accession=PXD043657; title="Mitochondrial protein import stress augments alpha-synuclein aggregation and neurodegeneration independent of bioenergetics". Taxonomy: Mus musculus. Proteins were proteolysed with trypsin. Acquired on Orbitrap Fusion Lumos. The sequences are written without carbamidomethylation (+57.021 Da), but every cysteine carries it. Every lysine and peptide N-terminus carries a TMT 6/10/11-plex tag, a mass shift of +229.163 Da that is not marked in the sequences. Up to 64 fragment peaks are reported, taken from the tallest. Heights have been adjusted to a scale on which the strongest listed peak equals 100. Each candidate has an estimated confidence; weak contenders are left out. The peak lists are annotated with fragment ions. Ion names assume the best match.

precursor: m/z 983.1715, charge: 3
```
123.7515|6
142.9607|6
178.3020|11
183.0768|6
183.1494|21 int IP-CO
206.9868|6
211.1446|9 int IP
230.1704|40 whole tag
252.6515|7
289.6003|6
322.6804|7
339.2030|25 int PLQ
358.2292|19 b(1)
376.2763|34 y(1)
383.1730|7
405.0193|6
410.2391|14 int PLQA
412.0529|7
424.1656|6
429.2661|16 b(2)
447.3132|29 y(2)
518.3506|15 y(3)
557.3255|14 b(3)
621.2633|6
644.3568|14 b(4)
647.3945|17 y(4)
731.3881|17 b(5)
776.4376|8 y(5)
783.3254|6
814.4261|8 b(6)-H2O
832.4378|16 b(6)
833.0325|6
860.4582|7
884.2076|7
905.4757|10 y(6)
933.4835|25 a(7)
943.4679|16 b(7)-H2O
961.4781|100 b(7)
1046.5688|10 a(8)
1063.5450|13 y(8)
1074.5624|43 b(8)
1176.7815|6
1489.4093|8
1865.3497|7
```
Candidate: QAQSSTEIPLQAESGQGTEEEAAK (99%)
Precursor error: +3.5 ppm; Matched intensity: 80%; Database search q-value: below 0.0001; Source protein: A-kinase anchor protein 12 (Akap12, Q9WTQ5); Protein's organism: Mus musculus; Residues whose order the peaks leave open: P9-Q16, G17-T18